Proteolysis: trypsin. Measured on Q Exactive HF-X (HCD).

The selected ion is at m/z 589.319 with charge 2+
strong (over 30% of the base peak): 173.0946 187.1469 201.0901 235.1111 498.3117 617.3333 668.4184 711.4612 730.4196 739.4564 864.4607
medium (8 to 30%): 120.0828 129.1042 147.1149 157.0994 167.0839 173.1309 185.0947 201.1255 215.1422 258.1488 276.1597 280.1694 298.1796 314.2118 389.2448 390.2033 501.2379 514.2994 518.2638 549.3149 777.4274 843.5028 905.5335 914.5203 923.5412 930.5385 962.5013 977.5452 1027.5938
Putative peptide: AELSDISAIMK (high, 99%)
Formula: C50H88N12O18S; Explained intensity: 18%; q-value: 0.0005; Protein: GNAT family N-acetyltransferase (BTBSAS_10190, A0A1D2K000); Position in protein: 5-15; Taxon: Brochothrix thermosphacta; Order not fixed by the main ion series: A1-E2, D5-I6, S7-M10
Peak identities:
129.1042 y1-H2O
147.1149 y1
173.0946 a2
201.0901 b2
549.3149 y5
777.4274 y7
864.4607 y8
977.5452 y9
Likely interfering peptide: RLLDLGAPSIIVQNEK, charge 3, m/z 589.35; its peaks: y2 276.1597, y3 390.2033, b4 498.3117, y4 518.2638, y5 617.3333, b6 668.4184, y6 730.4196, b7 739.4564, y7 843.5028, b9 923.5412, y8 930.5385, y9 1027.5938